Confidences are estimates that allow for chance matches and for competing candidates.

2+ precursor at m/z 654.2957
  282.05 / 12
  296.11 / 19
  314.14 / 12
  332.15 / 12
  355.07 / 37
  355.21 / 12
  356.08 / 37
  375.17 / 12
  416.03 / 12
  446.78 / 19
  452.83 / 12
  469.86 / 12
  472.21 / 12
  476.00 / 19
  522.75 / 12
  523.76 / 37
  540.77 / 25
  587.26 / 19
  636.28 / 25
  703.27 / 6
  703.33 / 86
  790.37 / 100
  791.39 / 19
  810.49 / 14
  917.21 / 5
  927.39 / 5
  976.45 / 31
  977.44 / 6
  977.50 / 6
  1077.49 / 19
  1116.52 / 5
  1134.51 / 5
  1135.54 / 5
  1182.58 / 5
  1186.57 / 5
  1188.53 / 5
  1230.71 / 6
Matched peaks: 703.33 = y6, 790.37 = y7 +S, 976.45 = y8 +W, 1077.49 = y9 +T, 332.15 = b3 +ETT, 314.14 = b3-H2O, 375.17 = TWS internal
First choice: ETTWSPSQESR - probable
Modified residues: none; Calculated mass: 1306.5790 Da; Matched intensity: 39%; Bonds covered: 4 of 10; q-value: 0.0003; Residues the ladder does not order: E1-T2, P6-R11

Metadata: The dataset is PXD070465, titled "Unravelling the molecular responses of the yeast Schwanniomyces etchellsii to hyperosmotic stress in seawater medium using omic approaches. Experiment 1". Experimental condition: organism: Schwanniomyces etchellsii; strain: CECT 11406; material: yeast cells. enzyme=trypsin. Acquired on TripleTOF 6600+.